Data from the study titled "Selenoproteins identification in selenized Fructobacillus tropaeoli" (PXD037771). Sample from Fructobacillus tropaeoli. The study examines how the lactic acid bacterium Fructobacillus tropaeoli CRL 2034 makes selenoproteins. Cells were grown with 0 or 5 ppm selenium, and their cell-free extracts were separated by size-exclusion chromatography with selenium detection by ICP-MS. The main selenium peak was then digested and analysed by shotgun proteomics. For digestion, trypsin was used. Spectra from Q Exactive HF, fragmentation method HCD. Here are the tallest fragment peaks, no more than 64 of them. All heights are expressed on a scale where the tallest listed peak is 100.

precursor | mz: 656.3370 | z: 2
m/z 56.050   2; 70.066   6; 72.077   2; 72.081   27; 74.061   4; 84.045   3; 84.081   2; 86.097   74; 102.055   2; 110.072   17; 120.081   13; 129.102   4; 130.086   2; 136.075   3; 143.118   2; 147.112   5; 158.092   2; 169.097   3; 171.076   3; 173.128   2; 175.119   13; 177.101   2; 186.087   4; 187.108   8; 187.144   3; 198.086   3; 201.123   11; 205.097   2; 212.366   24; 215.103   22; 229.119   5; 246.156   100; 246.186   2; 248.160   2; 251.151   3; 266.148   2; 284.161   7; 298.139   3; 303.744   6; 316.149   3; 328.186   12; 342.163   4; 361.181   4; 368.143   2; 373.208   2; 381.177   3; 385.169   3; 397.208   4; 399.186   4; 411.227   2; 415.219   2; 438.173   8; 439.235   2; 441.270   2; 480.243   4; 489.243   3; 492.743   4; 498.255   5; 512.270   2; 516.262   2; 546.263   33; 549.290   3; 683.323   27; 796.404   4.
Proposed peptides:
* VDLSTLHGQDAR (99%)
Mods: none | Calculated monoisotopic mass: 1310.6579 Da | Precursor error: +1.2 ppm | Share of listed intensity explained: 77% | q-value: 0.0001 | Source protein: LPS:glycosyltransferase (RfaJ) (R53137_KAKDMLNK_00474, A0ABN9YMX2) | Location: 189-200 | Precursor neutral mass: 1310.659 Da
Fragment ions:
72.081 → immonium V
74.061 → immonium T
84.045 → immonium Q-NH3
86.097 → immonium L/I
110.072 → immonium H
158.092 → y1-NH3
173.128 → int(LS-CO)
175.119 → y1
186.087 → int(GQ)
187.108 → a2
201.123 → int(LS)
215.103 → b2
229.119 → int(DL)
246.156 → y2
251.151 → int(LH)
298.139 → int(DLS-H2O)
316.149 → int(DLS)
328.186 → b3
342.163 → y6²⁺
361.181 → y3
397.208 → b4-H2O
415.219 → b4
438.173 → int(HGQD)
489.243 → y4
492.743 → y9²⁺
498.255 → b5-H2O
516.262 → b5
546.263 → y5
549.290 → y10²⁺
683.323 → y6
796.404 → y7